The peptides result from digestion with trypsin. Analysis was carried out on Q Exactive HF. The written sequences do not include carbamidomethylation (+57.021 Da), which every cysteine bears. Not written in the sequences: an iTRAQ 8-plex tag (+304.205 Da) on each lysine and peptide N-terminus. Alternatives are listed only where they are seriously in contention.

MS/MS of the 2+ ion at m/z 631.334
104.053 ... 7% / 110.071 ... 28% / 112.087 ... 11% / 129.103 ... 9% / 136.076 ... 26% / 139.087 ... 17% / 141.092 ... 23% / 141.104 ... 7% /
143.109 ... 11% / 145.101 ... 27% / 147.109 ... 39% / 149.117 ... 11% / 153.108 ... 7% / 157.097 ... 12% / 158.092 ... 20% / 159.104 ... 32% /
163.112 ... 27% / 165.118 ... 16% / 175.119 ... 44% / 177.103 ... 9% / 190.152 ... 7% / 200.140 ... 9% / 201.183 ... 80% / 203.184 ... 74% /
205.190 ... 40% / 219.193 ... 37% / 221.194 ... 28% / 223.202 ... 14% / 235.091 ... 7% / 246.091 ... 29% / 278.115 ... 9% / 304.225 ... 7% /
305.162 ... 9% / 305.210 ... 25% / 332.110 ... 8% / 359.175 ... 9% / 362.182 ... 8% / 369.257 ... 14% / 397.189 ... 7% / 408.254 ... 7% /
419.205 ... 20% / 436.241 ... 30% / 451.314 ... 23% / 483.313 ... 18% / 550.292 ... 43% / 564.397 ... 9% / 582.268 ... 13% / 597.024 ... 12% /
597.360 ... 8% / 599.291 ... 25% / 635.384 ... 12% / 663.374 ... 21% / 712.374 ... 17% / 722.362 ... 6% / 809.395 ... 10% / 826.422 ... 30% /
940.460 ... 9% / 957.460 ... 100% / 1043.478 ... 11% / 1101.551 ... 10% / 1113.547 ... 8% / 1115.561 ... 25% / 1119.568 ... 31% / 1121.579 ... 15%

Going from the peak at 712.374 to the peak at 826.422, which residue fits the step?
Subtraction gives 114.048, which matches the residue mass of asparagine (N) (114.043).

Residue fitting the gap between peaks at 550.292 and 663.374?
Subtraction gives 113.082, which matches the residue mass of leucine or isoleucine (L/I) (113.084).

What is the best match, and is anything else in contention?
1) MNIYGGFR, probability 0.95

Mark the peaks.
- y(1), 175.119
- y(5), 599.291
- y(6), 712.374
- y(7), 826.422
- b(2), 550.292
- b(3), 663.374
- y(1)-NH3, 158.092
- y(2)-NH3, 305.162
- y(3)-NH3, 362.182
- y(4)-NH3, 419.205
- y(5)-NH3, 582.268
- y(7)-NH3, 809.395
- a(1), 408.254
- a(3), 635.384
- M immonium, 104.053
- R-NH3 immonium, 112.087
- Y immonium, 136.076
- whole tag, 305.210

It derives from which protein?
Mitochondrial adenyl nucleotide antiporter SLC25A24 (SLC25A24, A0A452FU92), residues 232 to 239 (not unique: other genes encoding it, 2).